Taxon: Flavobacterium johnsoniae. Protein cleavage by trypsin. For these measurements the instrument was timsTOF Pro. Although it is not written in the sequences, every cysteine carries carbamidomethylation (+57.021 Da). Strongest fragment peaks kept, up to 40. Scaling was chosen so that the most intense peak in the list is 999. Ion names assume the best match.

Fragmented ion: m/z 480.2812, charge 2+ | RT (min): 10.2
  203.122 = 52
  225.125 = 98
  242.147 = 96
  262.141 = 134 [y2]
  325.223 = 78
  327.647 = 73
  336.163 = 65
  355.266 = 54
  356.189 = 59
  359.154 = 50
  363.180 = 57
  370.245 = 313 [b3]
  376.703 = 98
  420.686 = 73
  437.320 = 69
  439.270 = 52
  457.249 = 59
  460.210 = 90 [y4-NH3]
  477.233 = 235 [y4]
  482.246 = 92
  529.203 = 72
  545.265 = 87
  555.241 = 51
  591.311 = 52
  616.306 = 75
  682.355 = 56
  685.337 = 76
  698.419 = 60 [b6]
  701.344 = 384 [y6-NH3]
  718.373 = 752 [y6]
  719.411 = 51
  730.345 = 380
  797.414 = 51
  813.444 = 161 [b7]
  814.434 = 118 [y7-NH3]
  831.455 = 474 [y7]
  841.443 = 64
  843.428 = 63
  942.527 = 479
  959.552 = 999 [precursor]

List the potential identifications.
KIQINTDK (0.99)

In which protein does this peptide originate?
Ribosomal subunit interface protein (SAMN05444388_101605, A0A1M5GXE8), residues 2 to 9 (other genes whose proteins hold it: 1).

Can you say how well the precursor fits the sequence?
With a calculated m/z of 480.2796, the error comes to +3.2 ppm.

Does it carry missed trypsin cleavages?
n = 1; after K1.